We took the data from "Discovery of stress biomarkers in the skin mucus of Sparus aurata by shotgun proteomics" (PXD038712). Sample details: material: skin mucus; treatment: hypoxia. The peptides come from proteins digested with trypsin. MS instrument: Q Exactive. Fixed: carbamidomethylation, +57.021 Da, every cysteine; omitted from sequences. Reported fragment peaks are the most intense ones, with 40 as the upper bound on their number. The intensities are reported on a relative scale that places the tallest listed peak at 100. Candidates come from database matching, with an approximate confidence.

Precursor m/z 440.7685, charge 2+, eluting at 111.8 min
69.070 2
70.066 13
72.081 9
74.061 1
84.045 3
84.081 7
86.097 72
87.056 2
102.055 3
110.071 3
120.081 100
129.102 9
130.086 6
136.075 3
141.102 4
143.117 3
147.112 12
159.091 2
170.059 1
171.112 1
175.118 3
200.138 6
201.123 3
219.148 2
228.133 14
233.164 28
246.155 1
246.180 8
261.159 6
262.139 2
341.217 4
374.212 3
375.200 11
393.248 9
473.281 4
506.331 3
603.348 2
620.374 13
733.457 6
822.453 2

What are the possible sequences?
* FLNIFVK	0.99

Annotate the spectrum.
147.112 y1, 246.180 y2, 393.248 y3, 506.331 y4, 620.374 y5, 733.457 y6, 261.159 b2, 375.200 b3, 129.102 y1-H2O, 130.086 y1-NH3, 603.348 y5-NH3, 233.164 a2, 200.138 internal-LN-CO, 228.133 internal-LN, 341.217 internal-LNI, 72.081 imm. V, 84.081 imm. K-NH3, 86.097 imm. L/I, 87.056 imm. N, 120.081 imm. F

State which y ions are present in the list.
y1, y2, y3, y4, y5 and y6.

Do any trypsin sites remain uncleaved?
Zero.

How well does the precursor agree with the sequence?
Theoretical m/z = 440.7682, thus error = +0.7 ppm.